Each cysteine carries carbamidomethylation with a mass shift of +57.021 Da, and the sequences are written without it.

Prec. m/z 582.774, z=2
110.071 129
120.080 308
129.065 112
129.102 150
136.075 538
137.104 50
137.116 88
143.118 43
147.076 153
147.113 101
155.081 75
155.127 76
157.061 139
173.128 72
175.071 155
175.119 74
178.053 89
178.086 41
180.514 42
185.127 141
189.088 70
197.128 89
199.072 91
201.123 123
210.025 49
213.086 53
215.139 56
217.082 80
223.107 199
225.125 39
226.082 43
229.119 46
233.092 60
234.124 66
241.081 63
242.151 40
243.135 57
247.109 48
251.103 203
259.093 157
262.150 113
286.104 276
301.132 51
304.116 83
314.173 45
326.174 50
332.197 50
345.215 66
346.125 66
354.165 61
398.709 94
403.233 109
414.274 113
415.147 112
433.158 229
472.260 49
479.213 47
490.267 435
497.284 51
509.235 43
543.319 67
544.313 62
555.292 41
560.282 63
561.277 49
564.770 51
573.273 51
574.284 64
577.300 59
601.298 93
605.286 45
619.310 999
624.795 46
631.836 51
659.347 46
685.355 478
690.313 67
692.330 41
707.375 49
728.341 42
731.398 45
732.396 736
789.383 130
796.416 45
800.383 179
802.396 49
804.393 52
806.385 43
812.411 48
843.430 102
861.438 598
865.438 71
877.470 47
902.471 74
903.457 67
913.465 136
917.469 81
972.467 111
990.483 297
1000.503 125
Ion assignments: 185.127 -> y1, 332.197 -> y2, 403.233 -> y3, 490.267 -> y4, 619.310 -> y5, 732.396 -> y6, 861.438 -> y7, 990.483 -> y8, 175.071 -> b2, 304.116 -> b3, 433.158 -> b4, 472.260 -> y4-H2O, 601.298 -> y5-H2O, 843.430 -> y7-H2O, 972.467 -> y8-H2O, 157.061 -> b2-H2O, 286.104 -> b3-H2O, 415.147 -> b4-H2O, 147.076 -> a2, 189.088 -> SE-CO internal, 199.072 -> SE-H2O internal, 215.139 -> EI-CO internal, 217.082 -> SE internal, 225.125 -> EI-H2O internal, 241.081 -> EE-H2O internal, 243.135 -> EI internal, 259.093 -> EE internal, 346.125 -> SEE internal, 120.080 -> F immonium
Candidates, best first:
1. SSEEIESAFR[+10.0083] - confident
Mods: a heavy SILAC label on R10 | Molecular formula: C42[13C]6H75N9[15N]4O20 | Monoisotopic mass: 1163.5334 Da | Share of listed intensity explained: 49% | Bonds covered: 8 of 9 | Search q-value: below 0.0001 | Protein's organism: Homo sapiens | Precursor neutral mass: 1163.533 Da | Order taken from the database: none

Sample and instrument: The sample was taken from Homo sapiens. The protein sample was treated with trypsin for digestion. Acquisition details: instrument Orbitrap Fusion Lumos, fragmentation HCD.